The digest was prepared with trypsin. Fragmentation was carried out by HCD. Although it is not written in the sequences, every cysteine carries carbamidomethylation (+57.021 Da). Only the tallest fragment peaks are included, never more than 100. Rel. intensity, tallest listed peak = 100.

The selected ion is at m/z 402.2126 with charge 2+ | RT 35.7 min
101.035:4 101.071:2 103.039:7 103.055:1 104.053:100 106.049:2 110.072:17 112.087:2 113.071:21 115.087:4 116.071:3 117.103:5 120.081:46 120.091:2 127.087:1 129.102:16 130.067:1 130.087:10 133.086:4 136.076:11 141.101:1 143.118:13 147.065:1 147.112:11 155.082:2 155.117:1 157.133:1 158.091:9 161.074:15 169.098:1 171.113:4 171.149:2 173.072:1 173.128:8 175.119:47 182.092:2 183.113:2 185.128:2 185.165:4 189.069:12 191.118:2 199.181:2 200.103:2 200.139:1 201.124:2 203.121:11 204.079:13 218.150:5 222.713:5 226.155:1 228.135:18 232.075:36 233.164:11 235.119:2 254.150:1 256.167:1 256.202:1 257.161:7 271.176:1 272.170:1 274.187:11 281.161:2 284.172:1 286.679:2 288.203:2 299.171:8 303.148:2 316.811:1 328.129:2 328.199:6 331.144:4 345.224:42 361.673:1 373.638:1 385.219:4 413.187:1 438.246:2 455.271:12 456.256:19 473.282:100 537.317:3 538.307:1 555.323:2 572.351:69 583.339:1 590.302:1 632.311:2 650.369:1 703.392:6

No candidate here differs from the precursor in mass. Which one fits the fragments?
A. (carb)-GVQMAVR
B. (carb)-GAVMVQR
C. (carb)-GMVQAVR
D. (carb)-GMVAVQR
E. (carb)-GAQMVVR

C, i.e. (carb)-GMVQAVR.

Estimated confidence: almost certain, 99%
What each peak is:
m/z 104.053: imm M
m/z 473.282: y4+
m/z 572.351: y5+
m/z 175.119: y1+
m/z 345.224: y3+
m/z 232.075: b2+
m/z 456.256: y4-NH3+
m/z 228.135: int. VQ
m/z 143.118: int. AV-CO
m/z 204.079: a2+
m/z 455.271: y4-H2O+
m/z 274.187: y2+
m/z 158.091: y1-NH3+
m/z 299.171: int. VQA
m/z 257.161: y2-NH3+
m/z 328.199: y3-NH3+
m/z 703.392: y6+
m/z 101.035: b1+
m/z 331.144: b3+
m/z 171.113: int. AV
m/z 286.679: y5++
m/z 101.071: imm Q
m/z 303.148: a3+
m/z 112.087: imm R-NH3
m/z 200.103: int. QA
m/z 555.323: y5-NH3+
m/z 200.139: int. VQ-CO